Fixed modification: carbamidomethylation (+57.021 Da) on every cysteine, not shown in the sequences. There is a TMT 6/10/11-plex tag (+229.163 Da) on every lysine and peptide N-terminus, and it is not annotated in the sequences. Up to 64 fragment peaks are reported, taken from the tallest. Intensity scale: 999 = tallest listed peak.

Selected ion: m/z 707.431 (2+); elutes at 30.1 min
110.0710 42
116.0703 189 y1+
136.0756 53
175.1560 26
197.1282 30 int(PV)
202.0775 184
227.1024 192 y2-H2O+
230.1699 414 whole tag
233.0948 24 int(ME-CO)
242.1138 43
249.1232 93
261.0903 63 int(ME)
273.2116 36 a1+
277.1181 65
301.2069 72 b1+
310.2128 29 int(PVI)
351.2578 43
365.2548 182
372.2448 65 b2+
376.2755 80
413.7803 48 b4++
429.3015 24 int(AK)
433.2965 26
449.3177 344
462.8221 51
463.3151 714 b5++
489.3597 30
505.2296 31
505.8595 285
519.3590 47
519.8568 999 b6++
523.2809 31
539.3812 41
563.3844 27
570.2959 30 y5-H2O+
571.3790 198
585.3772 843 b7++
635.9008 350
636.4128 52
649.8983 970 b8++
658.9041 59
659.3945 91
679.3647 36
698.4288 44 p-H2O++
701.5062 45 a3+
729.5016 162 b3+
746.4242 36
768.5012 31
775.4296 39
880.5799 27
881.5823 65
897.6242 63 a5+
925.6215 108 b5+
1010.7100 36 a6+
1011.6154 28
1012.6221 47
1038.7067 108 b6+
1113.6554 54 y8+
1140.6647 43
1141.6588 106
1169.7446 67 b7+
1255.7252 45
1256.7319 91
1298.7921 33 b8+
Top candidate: AAKPVIMEP
Probability: 99%
PTMs: only the fixed ones | Explained intensity: 64% | Cleavages seen: 8 of 8 | Protein: Elongation factor G (fusA, A0A1Z3W7D5) | Location: 608-616 | Measured neutral mass: 1412.847 Da | Termini: one end was not made by the enzyme

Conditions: The material is from Chryseobacterium sp. P567. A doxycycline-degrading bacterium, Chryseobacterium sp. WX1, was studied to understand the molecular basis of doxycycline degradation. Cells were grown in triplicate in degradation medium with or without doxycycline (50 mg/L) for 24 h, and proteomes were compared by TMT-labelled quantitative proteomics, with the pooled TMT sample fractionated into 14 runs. The sample: strain: WX1; material: cells; time: 24 h; medium: doxycycline degradation medium. The digest was prepared with trypsin. Instrument used: Orbitrap Exploris 480. Fragmentation used: HCD.